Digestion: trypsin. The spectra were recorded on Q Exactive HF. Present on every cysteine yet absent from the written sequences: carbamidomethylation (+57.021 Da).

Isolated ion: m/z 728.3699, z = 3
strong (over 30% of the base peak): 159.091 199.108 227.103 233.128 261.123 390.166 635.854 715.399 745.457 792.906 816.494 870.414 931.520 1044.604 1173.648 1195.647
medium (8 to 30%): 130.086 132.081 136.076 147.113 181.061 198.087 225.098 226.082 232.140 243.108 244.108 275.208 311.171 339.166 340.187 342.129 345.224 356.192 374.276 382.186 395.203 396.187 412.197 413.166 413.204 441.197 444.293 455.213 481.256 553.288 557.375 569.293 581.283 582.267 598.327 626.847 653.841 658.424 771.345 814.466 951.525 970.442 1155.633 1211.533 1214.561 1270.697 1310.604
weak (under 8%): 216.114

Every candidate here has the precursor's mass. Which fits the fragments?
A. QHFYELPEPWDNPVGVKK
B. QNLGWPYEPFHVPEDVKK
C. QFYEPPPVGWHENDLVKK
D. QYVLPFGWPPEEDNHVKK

B, peptide QNLGWPYEPFHVPEDVKK.

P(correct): 99%
Peak labels: 715.40 y6, 159.09 imm(W), 1195.65 y10, 792.91 y13++, 390.17 int PYE, 441.20 int VPED, 339.17 b3-NH3, 243.11 b2, 814.47 y7, 396.19 b4-NH3, 342.13 int PED, 226.08 b2-NH3, 225.10 b2-H2O, 581.28 b5-H2O, 771.35 int PYEPFH, 481.26 int PFHV, 275.21 y2, 382.19 int PFH, 374.28 y3, 951.53 y8, 147.11 y1, 136.08 imm(Y), 569.29 int PEDVK, 582.27 b5-NH3, 130.09 y1-NH3, 970.44 b8-H2O, 356.19 b3, 653.84 y11-H2O++, 598.33 y10++, 395.20 b4-H2O, 1214.56 b10-H2O
Probable second peptide in the scan: DAPELDASTLVIGR/2 at m/z 728.89, with 232.14 y2, 345.22 y3, 413.17 b4, 444.29 y4, 557.38 y5, 658.42 y6, 745.46 y7, 816.49 y8, 931.52 y9, 1044.60 y10, 1173.65 y11, 1270.70 y12